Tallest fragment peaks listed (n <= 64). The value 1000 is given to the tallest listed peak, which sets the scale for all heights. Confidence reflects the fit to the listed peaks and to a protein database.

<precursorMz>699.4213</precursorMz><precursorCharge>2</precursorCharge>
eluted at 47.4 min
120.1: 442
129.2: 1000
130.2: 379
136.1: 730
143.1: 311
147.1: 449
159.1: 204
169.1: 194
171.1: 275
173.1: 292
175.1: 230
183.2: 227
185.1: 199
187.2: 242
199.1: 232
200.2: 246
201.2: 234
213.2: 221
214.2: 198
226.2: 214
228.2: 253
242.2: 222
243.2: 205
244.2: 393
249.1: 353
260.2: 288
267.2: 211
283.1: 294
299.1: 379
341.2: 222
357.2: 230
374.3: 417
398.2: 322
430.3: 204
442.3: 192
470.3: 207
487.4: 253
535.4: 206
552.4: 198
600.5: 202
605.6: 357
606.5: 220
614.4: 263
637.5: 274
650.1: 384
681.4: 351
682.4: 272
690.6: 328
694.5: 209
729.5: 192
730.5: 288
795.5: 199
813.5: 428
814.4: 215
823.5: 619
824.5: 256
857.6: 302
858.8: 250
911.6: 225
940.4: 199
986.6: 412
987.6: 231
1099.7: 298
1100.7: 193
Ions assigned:
ion	m/z
y1-H2O	129.2
a2	143.1
y1	147.1
b2	171.1
y2-H2O	242.2
y2	260.2
b3	299.1
y3-NH3	357.2
y3	374.3
y4-NH3	470.3
y4	487.4
y5	600.5
y10²⁺	614.4
y11²⁺	650.1
precursor-H2O²⁺	690.6
y6	729.5
y7	857.6
b8	911.6
y8	986.6
y8+i	987.6
y9	1099.7
y9+i	1100.7
Call: VAQLEKELLNLK, 0.99
Chemical formula: C63H112N16O19
Mass error: -0.7 ppm
Matched intensity: 38%
Cleavages seen: 11 of 11
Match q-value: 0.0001
Source protein: Uncharacterized protein (A0A913WWE5)
Taxon: Exaiptasia diaphana
Residues the ladder does not order: none

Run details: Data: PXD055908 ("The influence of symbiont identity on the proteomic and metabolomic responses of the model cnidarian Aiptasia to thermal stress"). Organism of origin: Exaiptasia diaphana. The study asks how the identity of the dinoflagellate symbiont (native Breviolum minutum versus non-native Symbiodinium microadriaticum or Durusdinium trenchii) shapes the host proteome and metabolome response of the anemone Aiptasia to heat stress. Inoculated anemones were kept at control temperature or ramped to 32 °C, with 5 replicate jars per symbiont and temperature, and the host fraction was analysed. Experimental condition: material: host tissue fraction (symbionts removed). Digestion of the proteins employed trypsin. Spectra from Orbitrap Fusion Lumos, fragmentation method HCD. Fragment tolerance: 0.5 m/z.